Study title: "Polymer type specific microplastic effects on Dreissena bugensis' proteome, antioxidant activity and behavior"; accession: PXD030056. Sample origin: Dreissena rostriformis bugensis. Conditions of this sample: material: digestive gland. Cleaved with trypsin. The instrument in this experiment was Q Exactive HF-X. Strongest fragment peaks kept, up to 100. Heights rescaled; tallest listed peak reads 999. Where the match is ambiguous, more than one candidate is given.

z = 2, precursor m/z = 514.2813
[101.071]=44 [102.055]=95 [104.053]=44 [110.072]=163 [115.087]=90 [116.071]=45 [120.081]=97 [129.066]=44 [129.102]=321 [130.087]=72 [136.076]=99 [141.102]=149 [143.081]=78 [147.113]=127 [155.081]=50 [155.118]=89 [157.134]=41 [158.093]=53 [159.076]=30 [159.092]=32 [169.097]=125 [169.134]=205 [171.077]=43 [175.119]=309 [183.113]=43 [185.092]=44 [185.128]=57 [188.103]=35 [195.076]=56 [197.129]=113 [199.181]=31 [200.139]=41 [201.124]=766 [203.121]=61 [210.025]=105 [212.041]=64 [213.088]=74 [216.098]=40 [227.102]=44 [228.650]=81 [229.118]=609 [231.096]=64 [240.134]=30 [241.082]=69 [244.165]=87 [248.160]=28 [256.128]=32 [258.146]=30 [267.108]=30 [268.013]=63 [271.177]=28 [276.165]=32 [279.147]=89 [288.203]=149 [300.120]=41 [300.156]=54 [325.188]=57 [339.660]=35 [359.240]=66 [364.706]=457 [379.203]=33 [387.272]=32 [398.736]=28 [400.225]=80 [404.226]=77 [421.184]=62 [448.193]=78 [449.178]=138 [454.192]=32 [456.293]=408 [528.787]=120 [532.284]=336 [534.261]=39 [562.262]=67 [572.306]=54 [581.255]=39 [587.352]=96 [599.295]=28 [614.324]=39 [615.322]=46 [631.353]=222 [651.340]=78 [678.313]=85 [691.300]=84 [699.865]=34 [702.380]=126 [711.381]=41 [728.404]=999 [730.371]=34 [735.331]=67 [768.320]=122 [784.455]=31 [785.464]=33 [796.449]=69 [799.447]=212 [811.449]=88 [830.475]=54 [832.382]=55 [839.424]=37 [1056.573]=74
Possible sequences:
#1 DLAPVQQTR	99%
Mods: none | Chemical formula: C43H74N14O15 | Share of listed intensity explained: 48% | Order taken from the database: D1-L2
Fragment assignments: 101.071 [Q immonium] | 141.102 [int(AP-CO)] | 157.134 [int(LA-CO)] | 158.093 [y1-NH3] | 169.097 [int(AP)] | 169.134 [int(PV-CO)] | 175.119 [y1] | 185.128 [int(LA)] | 197.129 [int(PV)] | 201.124 [a2] | 229.118 [b2] | 276.165 [y2] | 300.156 [b3] | 325.188 [int(PVQ)] | 364.706 [y6++] | 400.225 [y7++] | 404.226 [y3] | 532.284 [y4] | 614.324 [y5-NH3] | 631.353 [y5] | 711.381 [y6-NH3] | 728.404 [y6] | 799.447 [y7]